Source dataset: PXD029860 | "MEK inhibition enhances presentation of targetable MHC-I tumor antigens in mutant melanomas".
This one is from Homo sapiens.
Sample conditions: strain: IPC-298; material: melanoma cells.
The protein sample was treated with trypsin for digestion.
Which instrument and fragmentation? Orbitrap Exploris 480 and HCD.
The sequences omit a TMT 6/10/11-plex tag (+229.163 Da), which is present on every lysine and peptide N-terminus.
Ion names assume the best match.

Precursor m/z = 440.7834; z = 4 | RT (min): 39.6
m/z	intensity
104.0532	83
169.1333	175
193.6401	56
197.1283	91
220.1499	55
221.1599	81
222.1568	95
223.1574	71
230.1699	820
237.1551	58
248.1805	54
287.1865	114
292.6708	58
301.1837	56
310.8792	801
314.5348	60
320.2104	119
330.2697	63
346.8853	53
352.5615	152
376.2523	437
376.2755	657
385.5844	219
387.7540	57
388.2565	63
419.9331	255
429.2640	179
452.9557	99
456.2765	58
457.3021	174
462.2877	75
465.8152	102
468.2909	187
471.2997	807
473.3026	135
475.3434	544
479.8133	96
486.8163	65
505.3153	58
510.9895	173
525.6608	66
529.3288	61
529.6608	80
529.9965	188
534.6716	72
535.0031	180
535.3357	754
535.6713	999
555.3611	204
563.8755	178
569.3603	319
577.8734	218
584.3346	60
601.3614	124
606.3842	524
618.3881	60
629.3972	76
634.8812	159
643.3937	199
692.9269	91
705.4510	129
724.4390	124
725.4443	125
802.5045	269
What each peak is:
376.2755	y1 +K
475.3434	y2 +V
606.3842	y3 +M
705.4510	y4 +V
802.5045	y5 +P
193.6401	b1++ +R
473.3026	b2 +S
237.1551	b2++
601.3614	b3 +Q
301.1837	b3++
479.8133	b4++ +K
320.2104	b4+++
352.5615	b5+++ +P
577.8734	b6++ +V
385.5844	b6+++
643.3937	b7++ +M
429.2640	b7+++
692.9269	b8++ +V
462.2877	b8+++
456.2765	b2-NH3
584.3346	b3-NH3
292.6708	b3-NH3++
471.2997	b4-NH3++
569.3603	b6-NH3++
634.8812	b7-NH3++
169.1333	internal PV-CO
197.1283	internal PV
104.0532	Imm-M
230.1699	cleaved tag
ID: RSQKPVMVK
Certainty: 99%
Formula: C70[13C]12H145N18[15N]3O18S
Calculated monoisotopic mass: 1759.1111 Da
Precursor error: -3.7 ppm
Bond coverage: 8 of 8
Species: Homo sapiens
Stretches of unproven order: none